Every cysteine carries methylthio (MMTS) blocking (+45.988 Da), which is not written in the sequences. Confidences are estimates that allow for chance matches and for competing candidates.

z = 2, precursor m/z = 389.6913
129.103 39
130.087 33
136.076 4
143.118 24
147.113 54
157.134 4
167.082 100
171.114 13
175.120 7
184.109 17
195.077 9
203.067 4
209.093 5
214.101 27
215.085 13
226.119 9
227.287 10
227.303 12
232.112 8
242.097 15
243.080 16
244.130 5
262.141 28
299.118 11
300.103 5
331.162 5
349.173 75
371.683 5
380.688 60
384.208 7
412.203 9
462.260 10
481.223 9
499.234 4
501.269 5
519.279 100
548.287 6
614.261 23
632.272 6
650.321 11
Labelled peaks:
147.113 → y1
262.141 → y2
349.173 → y3
462.260 → y4
519.279 → y5
650.321 → y6
632.272 → b6
129.103 → y1-H2O
130.087 → y1-NH3
244.130 → y2-H2O
331.162 → y3-H2O
501.269 → y5-H2O
242.097 → b2-H2O
243.080 → b2-NH3
299.118 → b3-H2O
300.103 → b3-NH3
412.203 → b4-H2O
499.234 → b5-H2O
614.261 → b6-H2O
232.112 → a2
380.688 → precursor-H2O++
143.118 → internal-GL-CO
171.114 → internal-GL
203.067 → internal-SD
Match: QMGLSDK - near certain
Modified residues: none | Monoisotopic mass: 777.3691 Da | Mass error: -1.3 ppm | Explained intensity: 70% | Bonds covered: 6 of 6 | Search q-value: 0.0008 | Observed mass: 777.368 Da | Residues the ladder does not order: none

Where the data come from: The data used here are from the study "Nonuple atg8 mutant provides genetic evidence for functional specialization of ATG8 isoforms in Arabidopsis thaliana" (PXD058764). Derived from Arabidopsis thaliana. Sample details: strain: Col-0; material: seedlings, 7-day-old; extract: streptavidin pull-down of biotinylated proteins, on-bead trypsin digest. The sample was digested using trypsin. Acquired on Orbitrap Exploris 480 with HCD.